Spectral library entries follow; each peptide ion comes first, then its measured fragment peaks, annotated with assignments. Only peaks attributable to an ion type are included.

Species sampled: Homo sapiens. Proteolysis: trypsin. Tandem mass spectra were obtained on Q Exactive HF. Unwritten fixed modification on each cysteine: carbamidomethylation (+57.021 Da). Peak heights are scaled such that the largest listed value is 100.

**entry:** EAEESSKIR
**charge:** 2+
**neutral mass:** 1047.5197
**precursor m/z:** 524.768
m/z       intensity ion
-----------------------------
102.055   73        a1
112.088   5         imm. R-NH3
173.093   71        a2
175.119   74        y1
183.077   59        b2-H2O
201.087   37        b2
231.098   6         int. EE-CO
241.082   32        int. EE-H2O
259.092   21        int. EE
288.202   30        y2
295.686   18        y5 2+
312.119   22        b3-H2O
351.200   24        y6-H2O 2+
360.207   20        y6 2+
415.722   42        y7-H2O 2+
416.302   11        y3
424.727   11        y7 2+
460.245   28        y8 2+
503.331   50        y4
515.764   47        precursor-H2O 2+
590.363   100       y5
701.393   22        y6-H2O
702.387   5         y6-NH3
719.403   87        y6
830.438   7         y7-H2O
848.446   69        y7
919.478   8         y8
Chance of being right: 0.99

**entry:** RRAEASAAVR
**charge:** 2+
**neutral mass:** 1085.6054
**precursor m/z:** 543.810
m/z       intensity ion
-----------------------------
112.088   3         imm. R-NH3
157.108   11        y1-H2O
158.092   3         y1-NH3
175.119   60        y1
296.182   2         b2-NH3
313.208   3         b2
448.241   2         b9-NH3 2+
456.753   8         b9 2+
457.248   9         y9-NH3 2+
465.761   32        y9 2+
496.265   2         b4-NH3
534.802   11        precursor-H2O 2+
535.297   100       precursor-NH3 2+
574.330   9         y6
756.404   3         y8-H2O
774.409   10        y8
895.470   7         b9-NH3
912.494   11        b9
930.508   2         y9
Chance of being right: 0.98

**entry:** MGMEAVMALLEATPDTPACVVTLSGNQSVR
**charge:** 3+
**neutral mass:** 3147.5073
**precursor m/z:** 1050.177
m/z       intensity ion
-----------------------------
104.053   3         imm. M
133.043   4         imm. C(cam)
169.097   9         int. PA
175.119   22        y1
185.092   2         int. PD-CO
189.069   4         b2
201.088   3         int. EA
213.087   17        int. PD
215.137   2         int. TL
232.111   6         int. CV-CO
243.134   6         int. LE
260.106   8         int. CV
274.187   8         y2
296.123   6         int. TPD-H2O
314.134   33        int. TPD
314.171   3         int. LEA
318.112   3         int. GME
329.128   22        int. PAC
332.127   3         int. MEA
359.176   3         int. CVV
361.219   13        y3
385.170   3         int. ATPD
389.148   7         int. GMEA
415.179   2         int. TPDT
428.197   20        int. PACV
449.151   3         b4
482.223   6         int. PDTPA
489.277   3         y4
520.186   11        b5
527.261   12        int. PACVV
603.320   11        y5
619.256   14        b6
628.311   3         int. PACVVT
642.251   3         int. PDTPAC
643.317   3         y6-NH3
660.343   69        y6
730.355   7         y7-NH3
744.383   3         y14 2+
744.879   3         y14 2+ isotope
747.374   100       y7
750.289   3         b7
786.404   2         y15-NH3 2+
821.337   20        b8
860.461   38        y8
892.430   3         y17-NH3 2+
900.948   10        y17 2+
901.451   16        y17 2+ isotope
906.423   2         a9
934.420   20        b9
943.487   7         y9-H2O
944.476   3         y9-NH3
961.507   80        y9
1047.492  9         b10
1060.575  61        y10
1159.648  20        y11
1176.542  7         b11
1319.680  17        y12
1487.762  27        y14
1800.865  8         y17
Chance of being right: 0.99

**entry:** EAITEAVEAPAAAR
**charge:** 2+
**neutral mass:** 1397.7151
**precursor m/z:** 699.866
m/z       intensity ion
-----------------------------
175.118   90        y1
201.086   51        b2
485.287   28        y5
556.321   47        y6
685.360   100       y7
784.426   48        y8
855.457   46        y9
984.505   45        y10
1085.553  40        y11
Chance of being right: 0.99

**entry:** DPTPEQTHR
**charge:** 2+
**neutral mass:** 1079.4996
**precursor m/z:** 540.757
m/z       intensity ion
-----------------------------
110.072   3         imm. H
158.092   1         y1-NH3
171.113   9         int. PT-CO
175.119   22        y1
181.097   3         int. PT-H2O
185.092   25        a2
199.108   11        int. PT
213.087   25        b2
227.103   5         int. PE
286.140   2         a3
295.152   1         y2-NH3
296.124   8         b3-H2O
312.177   6         y2
314.135   20        b3
326.662   1         y5-H2O 2+
355.160   2         int. PEQ
375.185   1         y6-H2O 2+
375.680   1         y6-NH3 2+
384.194   33        y6 2+
413.225   8         y3
425.712   10        y7-H2O 2+
434.719   4         y7 2+
483.247   1         y8 2+
524.258   3         y4-NH3
593.267   1         int. PEQTH
652.317   1         y5-H2O
670.327   16        y5
749.363   2         y6-H2O
750.356   7         y6-NH3
767.380   100       y6
868.426   12        y7
Chance of being right: 0.99